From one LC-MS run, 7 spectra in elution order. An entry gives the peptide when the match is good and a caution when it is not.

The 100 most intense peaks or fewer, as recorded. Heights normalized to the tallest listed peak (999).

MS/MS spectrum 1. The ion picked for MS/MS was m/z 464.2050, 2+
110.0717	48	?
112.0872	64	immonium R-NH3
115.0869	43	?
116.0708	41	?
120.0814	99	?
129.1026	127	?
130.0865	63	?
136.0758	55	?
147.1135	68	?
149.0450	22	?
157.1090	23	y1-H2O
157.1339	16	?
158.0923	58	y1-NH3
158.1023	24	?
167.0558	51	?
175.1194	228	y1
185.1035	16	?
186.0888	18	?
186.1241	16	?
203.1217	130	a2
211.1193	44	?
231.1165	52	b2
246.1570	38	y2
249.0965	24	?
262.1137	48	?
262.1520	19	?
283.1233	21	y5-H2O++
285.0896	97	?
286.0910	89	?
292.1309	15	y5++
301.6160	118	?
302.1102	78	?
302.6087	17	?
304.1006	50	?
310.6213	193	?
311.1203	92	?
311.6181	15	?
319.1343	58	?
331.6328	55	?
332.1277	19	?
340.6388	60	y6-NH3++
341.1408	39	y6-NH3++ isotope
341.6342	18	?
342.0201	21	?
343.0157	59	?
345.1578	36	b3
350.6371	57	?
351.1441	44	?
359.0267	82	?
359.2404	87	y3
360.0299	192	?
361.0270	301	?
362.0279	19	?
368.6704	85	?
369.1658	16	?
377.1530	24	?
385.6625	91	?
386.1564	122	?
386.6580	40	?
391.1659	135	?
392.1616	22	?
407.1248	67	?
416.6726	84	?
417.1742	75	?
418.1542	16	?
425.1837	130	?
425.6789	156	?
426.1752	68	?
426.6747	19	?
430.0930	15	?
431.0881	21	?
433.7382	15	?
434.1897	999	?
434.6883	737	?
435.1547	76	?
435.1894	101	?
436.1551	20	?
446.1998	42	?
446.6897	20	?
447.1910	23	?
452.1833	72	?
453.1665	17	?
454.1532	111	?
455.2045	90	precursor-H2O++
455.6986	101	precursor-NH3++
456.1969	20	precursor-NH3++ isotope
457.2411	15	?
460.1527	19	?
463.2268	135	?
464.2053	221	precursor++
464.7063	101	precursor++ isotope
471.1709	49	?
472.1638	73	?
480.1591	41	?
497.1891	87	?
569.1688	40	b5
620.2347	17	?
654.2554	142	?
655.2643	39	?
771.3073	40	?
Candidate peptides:
1) MVNADLAR and a calcium ion in place of two protons (+37.947 Da), position not fixed by the fragments (low)

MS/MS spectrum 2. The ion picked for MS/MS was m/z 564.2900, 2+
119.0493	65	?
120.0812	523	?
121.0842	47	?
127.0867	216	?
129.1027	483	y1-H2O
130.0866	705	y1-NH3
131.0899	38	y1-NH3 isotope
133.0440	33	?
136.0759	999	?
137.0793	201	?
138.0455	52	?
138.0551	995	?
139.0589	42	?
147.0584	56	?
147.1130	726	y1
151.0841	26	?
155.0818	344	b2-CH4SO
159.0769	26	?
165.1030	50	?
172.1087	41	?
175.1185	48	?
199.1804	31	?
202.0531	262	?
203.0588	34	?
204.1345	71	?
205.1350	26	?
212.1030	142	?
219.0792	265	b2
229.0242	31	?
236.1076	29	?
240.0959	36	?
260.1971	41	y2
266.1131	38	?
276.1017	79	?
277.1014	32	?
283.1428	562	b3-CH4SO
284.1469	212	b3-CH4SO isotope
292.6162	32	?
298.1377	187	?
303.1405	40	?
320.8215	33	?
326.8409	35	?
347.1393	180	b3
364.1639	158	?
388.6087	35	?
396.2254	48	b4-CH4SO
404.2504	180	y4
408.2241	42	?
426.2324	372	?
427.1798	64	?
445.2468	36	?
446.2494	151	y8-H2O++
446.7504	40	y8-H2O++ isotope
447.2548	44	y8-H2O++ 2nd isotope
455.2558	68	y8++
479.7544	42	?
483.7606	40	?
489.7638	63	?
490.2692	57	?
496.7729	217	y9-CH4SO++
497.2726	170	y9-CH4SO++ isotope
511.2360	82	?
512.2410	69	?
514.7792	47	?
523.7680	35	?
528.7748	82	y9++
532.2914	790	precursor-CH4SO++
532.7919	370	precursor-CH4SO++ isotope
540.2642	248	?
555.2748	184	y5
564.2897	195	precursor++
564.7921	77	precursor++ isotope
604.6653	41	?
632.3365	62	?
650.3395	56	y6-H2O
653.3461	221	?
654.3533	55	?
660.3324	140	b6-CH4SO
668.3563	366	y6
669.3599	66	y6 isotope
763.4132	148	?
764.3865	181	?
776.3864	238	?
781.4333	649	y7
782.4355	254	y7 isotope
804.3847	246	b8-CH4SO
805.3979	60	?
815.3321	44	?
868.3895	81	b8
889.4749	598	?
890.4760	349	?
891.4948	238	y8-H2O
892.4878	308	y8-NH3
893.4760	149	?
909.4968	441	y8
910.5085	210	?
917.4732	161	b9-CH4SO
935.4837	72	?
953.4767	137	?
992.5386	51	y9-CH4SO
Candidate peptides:
1) AM(ox)QLLESGLK, carrying a sodium ion in place of a proton (+21.982 Da) at an undetermined site (high)

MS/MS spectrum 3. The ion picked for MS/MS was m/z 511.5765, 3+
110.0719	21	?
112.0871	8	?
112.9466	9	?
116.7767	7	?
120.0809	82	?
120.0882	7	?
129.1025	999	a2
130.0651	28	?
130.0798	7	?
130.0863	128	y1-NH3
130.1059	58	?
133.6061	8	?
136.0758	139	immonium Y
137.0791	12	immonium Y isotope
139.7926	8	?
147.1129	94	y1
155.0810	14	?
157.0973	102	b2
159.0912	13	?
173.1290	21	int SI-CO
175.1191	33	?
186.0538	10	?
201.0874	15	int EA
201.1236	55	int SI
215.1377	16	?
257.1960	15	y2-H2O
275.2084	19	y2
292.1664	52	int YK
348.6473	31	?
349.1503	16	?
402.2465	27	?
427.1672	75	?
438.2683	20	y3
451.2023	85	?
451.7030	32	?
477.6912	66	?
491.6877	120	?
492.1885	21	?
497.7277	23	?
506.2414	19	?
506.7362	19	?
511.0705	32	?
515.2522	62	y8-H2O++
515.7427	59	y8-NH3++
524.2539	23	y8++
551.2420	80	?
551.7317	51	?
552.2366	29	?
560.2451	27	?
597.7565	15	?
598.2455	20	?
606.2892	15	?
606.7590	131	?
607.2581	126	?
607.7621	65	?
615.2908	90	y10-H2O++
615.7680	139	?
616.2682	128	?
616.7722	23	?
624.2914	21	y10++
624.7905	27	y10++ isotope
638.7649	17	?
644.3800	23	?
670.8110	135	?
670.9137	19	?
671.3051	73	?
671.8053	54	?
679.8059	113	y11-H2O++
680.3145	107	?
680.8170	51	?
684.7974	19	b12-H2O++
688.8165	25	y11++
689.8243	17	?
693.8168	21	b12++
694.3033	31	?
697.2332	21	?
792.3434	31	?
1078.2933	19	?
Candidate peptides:
1) GVEAESIEELYKK + a calcium ion in place of two protons (+37.947 Da) (site open) (high)

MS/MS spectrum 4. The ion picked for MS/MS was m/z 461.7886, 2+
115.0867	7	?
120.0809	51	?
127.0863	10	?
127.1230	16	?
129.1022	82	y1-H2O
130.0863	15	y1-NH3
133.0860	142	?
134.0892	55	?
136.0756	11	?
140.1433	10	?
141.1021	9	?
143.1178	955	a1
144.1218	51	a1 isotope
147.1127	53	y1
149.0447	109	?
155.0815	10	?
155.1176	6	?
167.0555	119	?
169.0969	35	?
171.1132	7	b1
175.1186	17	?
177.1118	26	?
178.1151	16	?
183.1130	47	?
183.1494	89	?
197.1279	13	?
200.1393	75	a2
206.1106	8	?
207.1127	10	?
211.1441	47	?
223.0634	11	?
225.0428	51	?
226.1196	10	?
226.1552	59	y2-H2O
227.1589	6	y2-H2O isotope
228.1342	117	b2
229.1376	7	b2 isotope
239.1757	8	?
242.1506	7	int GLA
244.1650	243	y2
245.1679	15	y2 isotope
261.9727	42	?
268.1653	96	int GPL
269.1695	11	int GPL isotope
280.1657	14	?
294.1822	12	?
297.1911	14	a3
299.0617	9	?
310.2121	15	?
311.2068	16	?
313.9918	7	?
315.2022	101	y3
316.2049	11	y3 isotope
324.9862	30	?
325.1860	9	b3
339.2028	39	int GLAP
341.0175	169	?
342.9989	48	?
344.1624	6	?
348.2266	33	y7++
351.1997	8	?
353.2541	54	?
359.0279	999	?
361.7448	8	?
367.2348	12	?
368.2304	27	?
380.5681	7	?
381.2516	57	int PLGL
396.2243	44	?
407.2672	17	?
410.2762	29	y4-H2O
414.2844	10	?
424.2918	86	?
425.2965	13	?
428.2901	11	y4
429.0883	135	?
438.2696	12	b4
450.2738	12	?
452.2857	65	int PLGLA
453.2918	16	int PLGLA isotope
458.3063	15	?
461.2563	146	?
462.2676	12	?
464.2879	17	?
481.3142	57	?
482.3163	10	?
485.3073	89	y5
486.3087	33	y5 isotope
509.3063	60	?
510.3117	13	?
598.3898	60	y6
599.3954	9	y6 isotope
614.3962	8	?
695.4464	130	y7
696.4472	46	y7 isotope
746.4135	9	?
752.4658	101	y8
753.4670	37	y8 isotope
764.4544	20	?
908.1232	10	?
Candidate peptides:
1) (cam)-IGPLGLAPK (high)

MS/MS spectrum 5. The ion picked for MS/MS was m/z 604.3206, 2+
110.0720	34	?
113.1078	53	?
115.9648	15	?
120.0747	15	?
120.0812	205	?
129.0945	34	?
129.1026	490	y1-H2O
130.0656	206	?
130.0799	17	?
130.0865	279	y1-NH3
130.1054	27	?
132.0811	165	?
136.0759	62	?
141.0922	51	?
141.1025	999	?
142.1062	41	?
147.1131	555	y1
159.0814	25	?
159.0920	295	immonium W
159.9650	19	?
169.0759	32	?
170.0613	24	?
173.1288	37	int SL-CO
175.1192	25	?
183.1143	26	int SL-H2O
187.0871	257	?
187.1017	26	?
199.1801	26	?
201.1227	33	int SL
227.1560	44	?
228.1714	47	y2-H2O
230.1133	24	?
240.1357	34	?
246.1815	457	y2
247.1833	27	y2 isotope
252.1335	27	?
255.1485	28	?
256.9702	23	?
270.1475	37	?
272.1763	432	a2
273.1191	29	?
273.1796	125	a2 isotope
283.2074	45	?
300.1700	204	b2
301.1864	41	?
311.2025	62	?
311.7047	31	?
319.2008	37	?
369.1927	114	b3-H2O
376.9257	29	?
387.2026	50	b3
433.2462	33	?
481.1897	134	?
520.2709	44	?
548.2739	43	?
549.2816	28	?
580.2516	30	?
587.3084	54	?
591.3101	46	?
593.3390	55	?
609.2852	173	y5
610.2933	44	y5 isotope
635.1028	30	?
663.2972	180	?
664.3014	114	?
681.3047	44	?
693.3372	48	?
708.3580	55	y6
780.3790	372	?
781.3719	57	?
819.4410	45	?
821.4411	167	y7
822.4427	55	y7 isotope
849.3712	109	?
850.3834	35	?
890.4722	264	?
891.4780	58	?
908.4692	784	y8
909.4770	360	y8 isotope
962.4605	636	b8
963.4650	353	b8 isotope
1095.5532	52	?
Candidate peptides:
1) LWSLVPEDVK, carrying a sodium ion in place of a proton (+21.982 Da) at an undetermined site (high)

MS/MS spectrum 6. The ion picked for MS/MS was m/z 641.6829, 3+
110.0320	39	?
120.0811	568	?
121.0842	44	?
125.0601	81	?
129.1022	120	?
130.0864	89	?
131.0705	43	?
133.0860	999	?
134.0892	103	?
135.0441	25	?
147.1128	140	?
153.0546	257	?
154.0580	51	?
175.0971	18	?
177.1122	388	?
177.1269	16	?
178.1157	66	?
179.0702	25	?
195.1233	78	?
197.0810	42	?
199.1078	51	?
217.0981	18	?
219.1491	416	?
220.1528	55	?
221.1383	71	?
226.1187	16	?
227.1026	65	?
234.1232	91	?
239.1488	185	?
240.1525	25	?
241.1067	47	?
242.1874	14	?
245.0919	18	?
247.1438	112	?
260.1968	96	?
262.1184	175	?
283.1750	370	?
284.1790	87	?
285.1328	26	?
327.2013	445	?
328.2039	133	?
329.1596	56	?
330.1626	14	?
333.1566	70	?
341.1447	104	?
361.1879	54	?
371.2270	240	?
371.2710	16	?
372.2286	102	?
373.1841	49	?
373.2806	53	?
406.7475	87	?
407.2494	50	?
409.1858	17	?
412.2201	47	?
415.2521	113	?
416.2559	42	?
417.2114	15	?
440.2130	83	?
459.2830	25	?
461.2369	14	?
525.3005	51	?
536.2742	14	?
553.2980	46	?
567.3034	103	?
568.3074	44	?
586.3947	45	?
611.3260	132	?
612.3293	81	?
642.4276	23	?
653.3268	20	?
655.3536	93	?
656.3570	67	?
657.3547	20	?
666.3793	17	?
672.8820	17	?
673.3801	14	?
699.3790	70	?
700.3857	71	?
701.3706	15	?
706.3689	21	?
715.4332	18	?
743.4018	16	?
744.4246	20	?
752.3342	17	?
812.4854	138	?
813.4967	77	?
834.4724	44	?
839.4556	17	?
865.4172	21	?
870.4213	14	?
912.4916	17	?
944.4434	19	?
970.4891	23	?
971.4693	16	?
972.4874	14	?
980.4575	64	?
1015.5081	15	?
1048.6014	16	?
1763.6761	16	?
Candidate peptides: unassigned

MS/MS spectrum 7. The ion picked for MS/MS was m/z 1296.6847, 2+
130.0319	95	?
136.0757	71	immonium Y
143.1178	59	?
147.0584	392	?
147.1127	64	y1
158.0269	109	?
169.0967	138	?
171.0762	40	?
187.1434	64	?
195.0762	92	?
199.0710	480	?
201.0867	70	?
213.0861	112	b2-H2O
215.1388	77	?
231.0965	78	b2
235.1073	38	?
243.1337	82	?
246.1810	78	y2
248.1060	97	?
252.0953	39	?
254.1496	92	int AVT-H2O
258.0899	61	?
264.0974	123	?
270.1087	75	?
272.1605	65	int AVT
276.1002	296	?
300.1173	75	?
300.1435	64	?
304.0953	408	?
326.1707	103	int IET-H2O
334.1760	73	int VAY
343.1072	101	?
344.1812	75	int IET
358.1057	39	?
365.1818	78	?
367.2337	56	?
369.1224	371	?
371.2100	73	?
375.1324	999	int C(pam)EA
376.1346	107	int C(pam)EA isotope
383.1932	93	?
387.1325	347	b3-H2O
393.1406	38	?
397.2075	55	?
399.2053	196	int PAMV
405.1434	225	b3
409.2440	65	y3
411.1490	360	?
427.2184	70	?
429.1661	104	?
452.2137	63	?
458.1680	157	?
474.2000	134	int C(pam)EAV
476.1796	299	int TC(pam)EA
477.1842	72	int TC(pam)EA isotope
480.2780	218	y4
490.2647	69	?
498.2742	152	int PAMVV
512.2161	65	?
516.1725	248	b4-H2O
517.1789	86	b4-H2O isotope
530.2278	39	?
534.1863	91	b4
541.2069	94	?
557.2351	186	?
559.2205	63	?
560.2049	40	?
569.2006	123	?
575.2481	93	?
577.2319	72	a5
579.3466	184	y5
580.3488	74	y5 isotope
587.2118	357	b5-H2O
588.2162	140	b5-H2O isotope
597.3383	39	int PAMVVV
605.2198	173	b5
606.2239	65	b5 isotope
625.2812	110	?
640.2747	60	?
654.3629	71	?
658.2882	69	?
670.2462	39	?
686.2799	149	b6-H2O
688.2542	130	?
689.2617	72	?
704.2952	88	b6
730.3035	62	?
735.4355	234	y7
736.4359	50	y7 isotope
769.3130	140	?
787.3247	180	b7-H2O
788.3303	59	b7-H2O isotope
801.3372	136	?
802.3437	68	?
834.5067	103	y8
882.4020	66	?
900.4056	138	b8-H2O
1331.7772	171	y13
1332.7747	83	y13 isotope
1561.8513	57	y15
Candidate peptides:
1) ETC(pam)EAVTIIETPAMVVVGVVAYVK (high)

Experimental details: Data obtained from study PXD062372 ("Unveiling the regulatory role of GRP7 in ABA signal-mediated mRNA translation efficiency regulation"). The sample was taken from Arabidopsis thaliana. Peptides were generated by digestion with trypsin. Fragmentation | HCD.